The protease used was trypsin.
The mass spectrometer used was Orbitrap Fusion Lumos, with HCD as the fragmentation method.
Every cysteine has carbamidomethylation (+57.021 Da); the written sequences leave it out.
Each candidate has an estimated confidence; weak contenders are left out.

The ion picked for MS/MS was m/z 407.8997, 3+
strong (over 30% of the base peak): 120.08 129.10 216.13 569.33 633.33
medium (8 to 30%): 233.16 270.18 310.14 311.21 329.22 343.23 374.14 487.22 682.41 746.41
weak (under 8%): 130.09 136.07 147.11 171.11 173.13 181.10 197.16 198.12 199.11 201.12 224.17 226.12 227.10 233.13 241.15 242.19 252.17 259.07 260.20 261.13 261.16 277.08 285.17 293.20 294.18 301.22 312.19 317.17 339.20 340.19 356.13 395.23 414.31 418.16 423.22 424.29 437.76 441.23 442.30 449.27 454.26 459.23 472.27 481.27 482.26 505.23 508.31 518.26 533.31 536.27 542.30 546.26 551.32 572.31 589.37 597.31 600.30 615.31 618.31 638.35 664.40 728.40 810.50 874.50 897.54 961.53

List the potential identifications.
* FLSKLPEM[+15.9949]LK (confidence 99%)

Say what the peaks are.
147.11  y1
260.20  y2
536.27  y4
633.33  y5
317.17  y5++
746.41  y6
874.50  y7
437.76  y7++
961.53  y8
481.27  y8++
261.16  b2
589.37  b5
129.10  y1-H2O
130.09  y1-NH3
242.19  y2-H2O
343.23  y3-CH4SO
472.27  y4-CH4SO
518.26  y4-H2O
569.33  y5-CH4SO
615.31  y5-H2O
285.17  y5-CH4SO++
682.41  y6-CH4SO
728.40  y6-H2O
810.50  y7-CH4SO
897.54  y8-CH4SO
449.27  y8-CH4SO++
233.16  a2
173.13  internal LS-CO
198.12  internal SK-H2O
199.11  internal PE-CO
201.12  internal LS
216.13  internal SK
227.10  internal PE
233.13  internal M[+15.9949]L-CO
259.07  internal EM[+15.9949]-H2O
261.13  internal M[+15.9949]L
277.08  internal EM[+15.9949]
311.21  internal LSK-H2O
329.22  internal LSK
340.19  internal LPE
356.13  internal PEM[+15.9949]-H2O
374.14  internal PEM[+15.9949]
442.30  internal LSKL
487.22  internal LPEM[+15.9949]
120.08  imm(F)

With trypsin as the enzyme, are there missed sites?
Yes, 1: after K4.

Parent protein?
Glutathione S-transferase class-mu 26 kDa isozyme (P08515, Schistosoma japonicum), residues 122 to 131.